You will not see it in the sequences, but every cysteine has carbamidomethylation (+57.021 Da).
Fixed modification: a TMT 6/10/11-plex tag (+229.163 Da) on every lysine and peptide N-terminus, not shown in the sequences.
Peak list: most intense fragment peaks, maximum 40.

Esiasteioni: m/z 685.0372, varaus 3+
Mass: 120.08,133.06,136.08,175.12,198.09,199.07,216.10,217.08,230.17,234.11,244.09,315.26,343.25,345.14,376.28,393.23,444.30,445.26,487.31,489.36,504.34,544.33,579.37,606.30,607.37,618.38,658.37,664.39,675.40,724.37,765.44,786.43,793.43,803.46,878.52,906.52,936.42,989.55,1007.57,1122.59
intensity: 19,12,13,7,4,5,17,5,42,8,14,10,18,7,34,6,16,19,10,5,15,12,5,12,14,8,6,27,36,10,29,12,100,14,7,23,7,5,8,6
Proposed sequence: ITYGEITDQQGNQK (confidence 99%)
Modifications: only the fixed ones
Mass error: +0.2 ppm
Explained intensity: 81%
Bonds covered: 13 of 13
Protein match: Single-stranded DNA-binding protein, mitochondrial (mtSSB, P54622)
Position in protein: 115-128
Measured neutral mass: 2052.090 Da
Order taken from the database: none
Ions assigned:
136.08  imm. Y
199.07  internal TD-H2O
216.10  internal DQ-CO
217.08  internal TD
230.17  tag ion
244.09  internal DQ
315.26  a1
343.25  b1
345.14  internal TDQ
376.28  y1
444.30  b2
487.31  y2-NH3
504.34  y2
579.37  a3
607.37  b3
618.38  y3
658.37  y4-NH3
664.39  b4
675.40  y4
765.44  a5
786.43  y5-NH3
793.43  b5
803.46  y5
878.52  a6
906.52  b6
989.55  b7-H2O
1007.57  b7
1122.59  b8

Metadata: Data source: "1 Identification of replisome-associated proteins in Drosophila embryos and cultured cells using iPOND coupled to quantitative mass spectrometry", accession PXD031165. Sample from Drosophila melanogaster. The sample: extract: iPOND streptavidin pull-down of EdU-labelled nascent chromatin; multiplexed conditions: EdU pulse and thymidine chase replicates. The peptides result from digestion with trypsin. Precursors were fragmented using HCD.